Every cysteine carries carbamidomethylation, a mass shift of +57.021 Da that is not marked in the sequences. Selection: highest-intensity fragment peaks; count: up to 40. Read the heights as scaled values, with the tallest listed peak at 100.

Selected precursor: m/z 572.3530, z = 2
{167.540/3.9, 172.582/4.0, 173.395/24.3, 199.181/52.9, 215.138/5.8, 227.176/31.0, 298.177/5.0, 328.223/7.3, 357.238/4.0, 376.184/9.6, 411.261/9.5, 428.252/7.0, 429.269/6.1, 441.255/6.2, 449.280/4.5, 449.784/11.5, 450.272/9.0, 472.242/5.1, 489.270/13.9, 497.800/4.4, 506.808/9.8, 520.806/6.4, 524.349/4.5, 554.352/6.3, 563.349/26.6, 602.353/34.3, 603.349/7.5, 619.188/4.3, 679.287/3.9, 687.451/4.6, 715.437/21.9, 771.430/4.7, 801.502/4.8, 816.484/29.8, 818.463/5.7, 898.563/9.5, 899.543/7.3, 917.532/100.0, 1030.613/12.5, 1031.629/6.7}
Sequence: LLTTILLNDK
Probability correct: 0.99
Molecular formula: C52H94N12O16
Calculated monoisotopic mass: 1142.6911 Da
Precursor error: +0.3 ppm
Share of listed intensity explained: 71%
Bond coverage: 7 of 9
From protein: Pvc16 N-terminal domain-containing protein (FEAC_27450, A0A0D8FQE4)
Protein's organism: Ferrimicrobium acidiphilum
Peak labels: y3 = 376.184, y4 = 489.270, y5 = 602.353, y6 = 715.437, y7 = 816.484, y8 = 917.532, y9 = 1030.613, b2 = 227.176, b3 = 328.223, b4 = 429.269, y4-NH3 = 472.242, y9-H2O++ = 506.808, b4-H2O = 411.261, b5-H2O = 524.349, a2 = 199.181, prec-H2O++ = 563.349, internal-LT = 215.138

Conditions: Taxon: Ferrimicrobium acidiphilum DSM 19497. Proteins were proteolysed with trypsin. The measurements used Orbitrap Fusion as the mass spectrometer and HCD for fragmentation.